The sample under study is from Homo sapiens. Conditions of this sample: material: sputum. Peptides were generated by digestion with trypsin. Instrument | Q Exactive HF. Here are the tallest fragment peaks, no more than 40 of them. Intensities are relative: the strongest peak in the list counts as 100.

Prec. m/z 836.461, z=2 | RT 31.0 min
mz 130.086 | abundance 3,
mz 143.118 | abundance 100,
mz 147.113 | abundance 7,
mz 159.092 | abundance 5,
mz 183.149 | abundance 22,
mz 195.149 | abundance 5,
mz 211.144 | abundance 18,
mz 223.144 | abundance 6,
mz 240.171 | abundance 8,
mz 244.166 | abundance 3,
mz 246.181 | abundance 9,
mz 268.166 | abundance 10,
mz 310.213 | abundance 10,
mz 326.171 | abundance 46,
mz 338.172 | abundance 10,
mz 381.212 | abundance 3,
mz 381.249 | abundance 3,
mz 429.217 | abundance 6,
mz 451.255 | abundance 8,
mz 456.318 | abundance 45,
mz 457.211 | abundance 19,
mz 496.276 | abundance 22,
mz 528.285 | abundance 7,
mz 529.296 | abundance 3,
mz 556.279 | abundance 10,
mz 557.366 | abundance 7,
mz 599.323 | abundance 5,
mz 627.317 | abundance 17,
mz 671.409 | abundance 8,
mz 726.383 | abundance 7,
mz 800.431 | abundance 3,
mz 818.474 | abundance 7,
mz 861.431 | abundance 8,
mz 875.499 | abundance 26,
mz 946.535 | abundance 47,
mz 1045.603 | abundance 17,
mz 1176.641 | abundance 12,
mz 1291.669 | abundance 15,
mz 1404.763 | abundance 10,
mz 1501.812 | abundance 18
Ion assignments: 143.118 -> a1+ | 946.535 -> y9+ | 326.171 -> int. PLD | 456.318 -> y4+ | 875.499 -> y8+ | 496.276 -> b4+ | 183.149 -> int. PL-CO | 457.211 -> int. PLDM | 1501.812 -> y14+ | 211.144 -> int. PL | 1045.603 -> y10+ | 627.317 -> b5+ | 1291.669 -> y12+ | 1176.641 -> y11+ | 1404.763 -> y13+ | 556.279 -> int. PLDMV | 310.213 -> int. PLV | 268.166 -> b2+ | 246.181 -> y2+ | 671.409 -> y6+ | 240.171 -> a2+ | 818.474 -> y7+ | 726.383 -> b6+ | 557.366 -> y5+ | 147.113 -> y1+ | 599.323 -> a5+ | 130.086 -> y1-NH3+ | 381.249 -> b3+
Suggested sequence: [Carbamidomethyl]-IPLDMVAGFNTPLVK - high, 90%
Mods: carbamidomethylation on the N-terminus
Formula: C77H126N18O21S
Calculated mass: 1670.9066 Da
Matched intensity: 89%
Bonds covered: 13 of 14
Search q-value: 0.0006
Neutral mass: 1670.907 Da
Stretches of unproven order: P12-L13